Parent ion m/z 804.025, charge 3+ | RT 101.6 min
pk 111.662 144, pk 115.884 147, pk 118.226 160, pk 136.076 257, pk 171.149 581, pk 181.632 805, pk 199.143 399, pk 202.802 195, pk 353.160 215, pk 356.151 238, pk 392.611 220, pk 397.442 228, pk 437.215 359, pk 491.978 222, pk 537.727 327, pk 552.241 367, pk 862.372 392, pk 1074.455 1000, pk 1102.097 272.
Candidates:
* VVLYDNMGAGTTNPDYFDFDR, 90%
Modified residues: none
Intensity explained: 56%
Backbone bonds with an ion: 5 of 20
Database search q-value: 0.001
Observed mass: 2409.053 Da
Stretches of unproven order: L3-N13, P14-D15, Y16-F17, F19-R21
Matched peaks: 136.076 Imm-Y, 171.149 a2+, 199.143 b2+, 437.215 y3+, 537.727 y8++, 552.241 y4+, 862.372 y6+, 1074.455 y8+

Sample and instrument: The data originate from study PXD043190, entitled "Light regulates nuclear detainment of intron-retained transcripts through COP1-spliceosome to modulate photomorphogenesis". Sample organism: Arabidopsis thaliana. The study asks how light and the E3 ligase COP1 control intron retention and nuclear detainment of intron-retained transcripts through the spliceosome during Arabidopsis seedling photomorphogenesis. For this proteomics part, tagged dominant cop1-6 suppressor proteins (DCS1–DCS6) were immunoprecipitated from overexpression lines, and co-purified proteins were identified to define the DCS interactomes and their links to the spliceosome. Immunoprecipitation of tagged DCS proteins, on-bead Lys-C/trypsin digestion, StageTip cleanup; Easy-nLC 1200 with a 35 cm C18 column, 75 min gradient; Orbitrap Eclipse DDA with HCD fragmentation and ion-trap MS2. The sample: genotype: DCS2 overexpression (YFP tag); treatment: immunoprecipitation bait DCS2 (YFP tag). Proteolytic enzyme: trypsin. The spectra were recorded with HCD fragmentation.